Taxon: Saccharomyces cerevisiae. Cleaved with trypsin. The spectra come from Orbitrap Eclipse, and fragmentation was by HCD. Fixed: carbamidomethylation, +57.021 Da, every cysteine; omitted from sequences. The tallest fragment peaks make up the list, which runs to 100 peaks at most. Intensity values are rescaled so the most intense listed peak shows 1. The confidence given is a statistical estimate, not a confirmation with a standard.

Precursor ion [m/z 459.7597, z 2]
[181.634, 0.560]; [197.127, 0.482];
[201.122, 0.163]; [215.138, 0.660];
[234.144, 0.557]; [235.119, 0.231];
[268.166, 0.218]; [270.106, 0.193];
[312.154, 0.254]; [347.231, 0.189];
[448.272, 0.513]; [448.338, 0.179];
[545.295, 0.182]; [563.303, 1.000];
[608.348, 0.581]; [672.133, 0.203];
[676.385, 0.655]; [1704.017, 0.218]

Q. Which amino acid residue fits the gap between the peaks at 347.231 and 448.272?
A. Between the peaks lies a gap of 101.041, matching threonine (T), for which the residue mass is 101.048.

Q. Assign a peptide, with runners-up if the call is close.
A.
#1 ELLDTISK	99%

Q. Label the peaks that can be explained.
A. 234.144 y2, 347.231 y3, 448.272 y4, 563.303 y5, 676.385 y6, 545.295 y5-H2O, 215.138 a2, 201.122 int IS